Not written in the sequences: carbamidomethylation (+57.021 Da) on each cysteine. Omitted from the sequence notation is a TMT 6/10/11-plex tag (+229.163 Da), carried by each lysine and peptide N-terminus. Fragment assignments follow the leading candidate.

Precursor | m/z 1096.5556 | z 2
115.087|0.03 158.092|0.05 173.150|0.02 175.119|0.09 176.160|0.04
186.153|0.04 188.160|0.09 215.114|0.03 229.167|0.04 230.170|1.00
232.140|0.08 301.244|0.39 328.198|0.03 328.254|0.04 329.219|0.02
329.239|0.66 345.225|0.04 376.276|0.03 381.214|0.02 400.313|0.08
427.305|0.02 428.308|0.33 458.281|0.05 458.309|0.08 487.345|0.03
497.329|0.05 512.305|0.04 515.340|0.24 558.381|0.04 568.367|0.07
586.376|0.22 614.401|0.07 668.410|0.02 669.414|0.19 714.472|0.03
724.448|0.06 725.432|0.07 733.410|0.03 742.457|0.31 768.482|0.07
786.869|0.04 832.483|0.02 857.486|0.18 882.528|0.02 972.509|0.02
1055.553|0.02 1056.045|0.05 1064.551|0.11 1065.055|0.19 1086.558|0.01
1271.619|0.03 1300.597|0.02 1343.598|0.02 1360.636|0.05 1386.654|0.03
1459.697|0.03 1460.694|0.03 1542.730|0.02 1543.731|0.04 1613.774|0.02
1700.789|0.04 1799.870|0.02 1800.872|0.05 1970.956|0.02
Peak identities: 175.119 [y1 +R], 232.140 [y2 +G], 345.225 [y3 +L], 458.309 [y4 +L], 614.401 [y6 +GV], 742.457 [y7 +Q], 857.486 [y8 +D], 972.509 [y9 +D], 1086.558 [y10 +N], 1360.636 [y12 +NC], 1459.697 [y13 +V], 329.239 [b1 +V], 428.308 [b2 +V], 515.340 [b3 +S], 586.376 [b4 +A], 733.410 [b5 +M[+15.9949]], 832.483 [b6 +V], 158.092 [y1-NH3], 215.114 [y2-NH3], 328.198 [y3-NH3], 725.432 [y7-NH3], 1343.598 [y12-NH3], 1542.730 [y14-CH4SO], 1613.774 [y15-CH4SO], 1799.870 [y17-CH4SO], 497.329 [b3-H2O], 568.367 [b4-H2O], 669.414 [b5-CH4SO], 768.482 [b6-CH4SO], 882.528 [b7-CH4SO], 1271.619 [b10-CH4SO], 1386.654 [b11-CH4SO], 301.244 [a1], 400.313 [a2], 487.345 [a3], 558.381 [a4], 1064.551 [parent-CH4SO++], 230.170 [cleaved tag], 1065.055 [parent-CH4SO++ M+1], 1460.694 [y13 M+1]
Call: VVSAM[+15.9949]VNCNDDQGVLLGR (high)
Formula: C87[13C]4H155N26[15N]O31S2
Matched intensity: 86%
Bond coverage: 15 of 17
Residues the ladder does not order: N7-C8, G13-V14

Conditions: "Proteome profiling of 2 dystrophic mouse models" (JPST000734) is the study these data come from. The sample analysed here came from Mus musculus. Sample details: strain: C57BL/6 background; material: tibialis anterior muscle; health: mixed: healthy and Duchenne muscular dystrophy models; multiplexed genotypes: wild type, mdx, mdx52 (3 mice each); fraction: IEF fraction 28. Digestion of the proteins employed trypsin. Which instrument and fragmentation? Q Exactive and HCD.